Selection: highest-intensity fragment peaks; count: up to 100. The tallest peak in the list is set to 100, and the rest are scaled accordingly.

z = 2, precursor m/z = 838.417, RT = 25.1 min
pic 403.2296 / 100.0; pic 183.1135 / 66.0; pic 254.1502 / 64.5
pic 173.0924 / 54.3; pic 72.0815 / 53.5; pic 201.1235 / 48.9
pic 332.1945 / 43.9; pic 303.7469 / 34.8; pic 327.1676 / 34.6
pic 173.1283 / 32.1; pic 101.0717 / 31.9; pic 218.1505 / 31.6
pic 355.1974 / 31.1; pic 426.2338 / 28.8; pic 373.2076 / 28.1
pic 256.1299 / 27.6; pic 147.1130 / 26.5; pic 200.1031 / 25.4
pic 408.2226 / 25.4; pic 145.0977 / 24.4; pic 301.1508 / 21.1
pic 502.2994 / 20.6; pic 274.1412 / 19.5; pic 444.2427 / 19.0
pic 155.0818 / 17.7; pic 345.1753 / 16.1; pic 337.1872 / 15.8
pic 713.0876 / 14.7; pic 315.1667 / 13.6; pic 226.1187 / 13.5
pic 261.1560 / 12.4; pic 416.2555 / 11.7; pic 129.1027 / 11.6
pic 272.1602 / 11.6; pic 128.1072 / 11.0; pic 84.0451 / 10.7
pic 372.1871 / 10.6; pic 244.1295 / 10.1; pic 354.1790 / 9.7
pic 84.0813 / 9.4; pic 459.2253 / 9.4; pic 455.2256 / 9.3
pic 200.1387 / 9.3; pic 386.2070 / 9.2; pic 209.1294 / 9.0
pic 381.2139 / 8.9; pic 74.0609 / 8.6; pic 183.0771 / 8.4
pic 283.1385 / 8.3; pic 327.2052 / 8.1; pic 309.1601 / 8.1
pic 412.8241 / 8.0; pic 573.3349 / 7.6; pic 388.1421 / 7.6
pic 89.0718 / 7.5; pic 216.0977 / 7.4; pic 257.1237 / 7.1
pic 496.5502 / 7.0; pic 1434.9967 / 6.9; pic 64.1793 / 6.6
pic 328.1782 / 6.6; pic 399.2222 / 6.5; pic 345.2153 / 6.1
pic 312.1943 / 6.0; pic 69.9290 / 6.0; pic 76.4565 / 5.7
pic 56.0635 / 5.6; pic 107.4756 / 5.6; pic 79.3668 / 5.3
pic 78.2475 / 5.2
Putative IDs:
1. VTATAQSQSDNAVANAK (confidence 99%)
Modifications: none; Molecular formula: C67H114N22O28; Matched intensity: 75%; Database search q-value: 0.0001; Taxon: Fructobacillus tropaeoli; Residues the ladder does not order: V1-T2, Q6-N11
Annotation:
ion	m/z
y(1)	147.11
y(2)	218.15
y(3)	332.19
y(4)	403.23
y(5)	502.30
y(6)	573.33
b(2)	201.12
b(3)	272.16
b(4)	373.21
b(5)	444.24
y(1)-H2O	129.10
y(2)-H2O	200.14
y(3)-NH3	315.17
y(4)-NH3	386.21
b(2)-H2O	183.11
b(3)-H2O	254.15
b(4)-H2O	355.20
b(5)-H2O	426.23
a(2)	173.13
a(4)	345.22
int. TA-CO	145.10
int. TA-H2O	155.08
int. TA	173.09
int. AQ	200.10
int. QS	216.10
int. ATA-H2O	226.12
int. ATA	244.13
int. TAT-H2O	256.13
int. ANA	257.12
int. TAT	274.14
int. TAQ-H2O	283.14
int. TAQ	301.15
int. TATA	345.18
int. ATAQ	372.19
V immonium	72.08
T immonium	74.06
Q-NH3 immonium	84.05
K-NH3 immonium	84.08
Q immonium	101.07

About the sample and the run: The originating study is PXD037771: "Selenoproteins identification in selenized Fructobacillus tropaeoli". Material from Fructobacillus tropaeoli was analysed. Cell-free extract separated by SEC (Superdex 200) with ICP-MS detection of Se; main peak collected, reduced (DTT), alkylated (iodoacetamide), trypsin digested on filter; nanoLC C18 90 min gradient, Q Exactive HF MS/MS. Conditions of this sample: strain: CRL 2034; material: cell-free extract; medium: MRSf; time: 24 h growth; extract: size-exclusion chromatography selenium peak fraction, trypsin digest. Cleavage enzyme: trypsin. The measurements used Q Exactive HF as the mass spectrometer and HCD for fragmentation.